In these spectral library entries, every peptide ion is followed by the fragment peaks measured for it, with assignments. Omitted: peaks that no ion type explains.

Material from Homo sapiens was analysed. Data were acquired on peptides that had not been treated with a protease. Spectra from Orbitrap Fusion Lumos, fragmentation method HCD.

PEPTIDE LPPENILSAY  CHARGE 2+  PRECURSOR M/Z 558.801
'131.081' '7.82' "SA-CO internal"
'136.076' '39.06' "imm(Y)"
'159.076' '12.56' "SA internal"
'173.128' '9.14' "LS-CO internal"
'182.081' '100.00' "y_1"
'183.113' '7.17' "LS-H2O internal"
'183.149' '7.45' "a_2"
'201.124' '8.92' "LS internal"
'211.144' '9.75' "b_2"
'253.118' '23.82' "y_2"
'324.156' '10.34' "PPE internal"
'438.199' '7.87' "PPEN internal"
'523.290' '10.26' "a_5"
'551.282' '31.81' "b_5"
'647.343' '8.98' "b_6-NH3"
'664.366' '62.74' "b_6"
'777.448' '20.56' "b_7"
'846.473' '26.51' "b_8-H2O"
'864.486' '9.44' "b_8"
'907.528' '7.26' "a_9"
'935.518' '17.87' "b_9"
P(correct): 99%